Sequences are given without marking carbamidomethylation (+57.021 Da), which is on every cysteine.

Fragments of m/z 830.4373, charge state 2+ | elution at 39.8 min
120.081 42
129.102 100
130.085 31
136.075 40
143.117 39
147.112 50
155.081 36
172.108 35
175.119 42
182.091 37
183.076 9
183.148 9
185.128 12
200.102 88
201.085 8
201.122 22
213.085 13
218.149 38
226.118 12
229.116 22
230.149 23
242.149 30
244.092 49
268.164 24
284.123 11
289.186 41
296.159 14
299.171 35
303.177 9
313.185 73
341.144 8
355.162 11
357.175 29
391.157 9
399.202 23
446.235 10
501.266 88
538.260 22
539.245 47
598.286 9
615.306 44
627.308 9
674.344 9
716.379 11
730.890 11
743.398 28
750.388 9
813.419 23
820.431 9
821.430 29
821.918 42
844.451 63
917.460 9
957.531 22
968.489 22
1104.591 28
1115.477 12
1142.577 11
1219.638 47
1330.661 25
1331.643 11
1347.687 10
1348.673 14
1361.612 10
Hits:
1. QAIQDFLTKNPDAAK [0.99]
Mods: none | Formula: C73H118N20O24 | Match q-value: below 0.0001 | Protein's organism: Phaeodactylum tricornutum | Observed mass: 1658.860 Da | Residues the ladder does not order: Q1-A2, P11-D12
Assignments:
120.08	imm F
129.10	y1-H2O
130.09	y1-NH3
147.11	y1
172.11	a2
182.09	b2-H2O
183.08	b2-NH3
185.13	int AI
200.10	b2
201.12	y2-NH3
213.09	int PD
218.15	y2
230.15	int TK
242.15	int IQ
244.09	int QD
284.12	int PDA
289.19	y3
296.16	b3-NH3
313.19	b3
355.16	int PDAA
357.18	int IQD
391.16	int QDF
501.27	y5
538.26	b5-H2O
539.25	b5-NH3
598.29	y6-NH3
615.31	y6
674.34	y12(2+)
730.89	y13(2+)
743.40	y7
821.43	precursor-H2O(2+)
821.92	precursor-NH3(2+)
844.45	y8
917.46	b8
957.53	y9
1104.59	y10
1142.58	b10-NH3
1219.64	y11
1330.66	y12-NH3
1347.69	y12

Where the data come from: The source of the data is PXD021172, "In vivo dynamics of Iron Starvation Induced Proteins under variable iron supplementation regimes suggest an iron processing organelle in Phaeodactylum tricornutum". Sample: Phaeodactylum tricornutum. Experimental condition: material: cells. Digestion of the proteins employed trypsin. Recorded on Q Exactive Plus.